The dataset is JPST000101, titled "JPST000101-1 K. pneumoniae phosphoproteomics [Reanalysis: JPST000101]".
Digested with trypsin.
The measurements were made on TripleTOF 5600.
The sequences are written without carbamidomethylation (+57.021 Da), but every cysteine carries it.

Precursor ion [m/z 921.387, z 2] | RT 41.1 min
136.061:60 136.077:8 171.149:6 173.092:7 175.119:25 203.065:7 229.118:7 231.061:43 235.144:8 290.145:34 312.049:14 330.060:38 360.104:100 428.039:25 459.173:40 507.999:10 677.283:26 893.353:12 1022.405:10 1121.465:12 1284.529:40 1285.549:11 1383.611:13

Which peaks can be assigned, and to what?
* 175.119 = y1 +R
* 290.145 = y2 +D
* 677.283 = y6
* 893.353 = y8 +TD
* 1022.405 = y9 +E
* 1121.465 = y10 +V
* 1284.529 = y11 +Y
* 1383.611 = y12 +V
* 231.061 = b2 +DD
* 360.104 = b3 +E
* 459.173 = b4 +V
* 203.065 = a2
* 229.118 = EV internal
* 136.077 = immonium Y

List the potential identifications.
DDEVVYVETDNTGDDR [0.99]

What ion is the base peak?
Peak m/z 360.104 -> b3: the first 3 residues (DDE), charge 1+.

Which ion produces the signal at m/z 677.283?
Peak at m/z 677.283, assigned y6: the last 6 residues (NTGDDR), charge 1+.

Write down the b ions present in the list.
b2, b3 and b4.